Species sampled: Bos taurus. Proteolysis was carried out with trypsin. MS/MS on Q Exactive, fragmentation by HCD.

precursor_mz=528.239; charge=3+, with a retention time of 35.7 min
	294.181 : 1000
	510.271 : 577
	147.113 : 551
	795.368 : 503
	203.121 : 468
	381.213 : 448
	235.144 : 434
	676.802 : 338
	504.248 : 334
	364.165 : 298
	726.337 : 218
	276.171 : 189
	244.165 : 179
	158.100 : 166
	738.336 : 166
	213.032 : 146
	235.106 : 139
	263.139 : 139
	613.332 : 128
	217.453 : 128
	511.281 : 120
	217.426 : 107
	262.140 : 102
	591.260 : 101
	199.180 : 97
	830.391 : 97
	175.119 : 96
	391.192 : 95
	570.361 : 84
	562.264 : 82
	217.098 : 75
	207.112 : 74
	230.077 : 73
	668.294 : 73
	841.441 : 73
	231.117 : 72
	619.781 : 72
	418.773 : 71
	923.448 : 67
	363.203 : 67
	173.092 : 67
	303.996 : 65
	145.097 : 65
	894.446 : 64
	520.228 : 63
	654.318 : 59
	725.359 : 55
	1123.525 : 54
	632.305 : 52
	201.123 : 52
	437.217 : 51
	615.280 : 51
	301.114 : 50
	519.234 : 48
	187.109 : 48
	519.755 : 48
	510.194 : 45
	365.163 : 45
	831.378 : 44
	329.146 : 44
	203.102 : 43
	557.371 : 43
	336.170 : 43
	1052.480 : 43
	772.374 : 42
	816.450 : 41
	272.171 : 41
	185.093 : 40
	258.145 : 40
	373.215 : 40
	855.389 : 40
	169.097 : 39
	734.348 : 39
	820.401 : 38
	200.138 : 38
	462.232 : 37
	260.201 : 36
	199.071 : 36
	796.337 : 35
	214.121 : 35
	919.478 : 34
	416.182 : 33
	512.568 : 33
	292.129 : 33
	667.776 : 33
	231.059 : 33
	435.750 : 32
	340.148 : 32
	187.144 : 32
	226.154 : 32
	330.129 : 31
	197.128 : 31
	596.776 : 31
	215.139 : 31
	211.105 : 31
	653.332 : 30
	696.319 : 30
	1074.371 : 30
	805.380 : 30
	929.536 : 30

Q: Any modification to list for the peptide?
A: Yes, it carries carbamidomethylation on K7.

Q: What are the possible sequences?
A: MVNDAEK[Carbamidomethyl]FAEEDK
Estimated confidence: fairly high

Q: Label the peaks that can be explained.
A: y1 (147.113), a2 (203.121), b2 (231.117), y2 (262.140), int. NDA (301.114), int. VND (329.146), int. AEE (330.129), y7 2+ (462.232), y4 (520.228), y9 2+ (562.264), y5 (591.260), b10 2+ (596.776), y10 2+ (619.781), y11-NH3 2+ (668.294), y11 2+ (676.802), y12 2+ (726.337), y6 (738.336), y7 (923.448), y8 (1052.480), y9 (1123.525)

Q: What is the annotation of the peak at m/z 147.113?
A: The peak at m/z 147.113 is assigned to y1, which represents the last residue (K), charge 1+.

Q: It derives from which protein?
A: Endoplasmic reticulum chaperone BiP (HSPA5, Q0VCX2), residues 542 to 554.

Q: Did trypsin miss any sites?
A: None were missed.

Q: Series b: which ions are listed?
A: b2 and b10.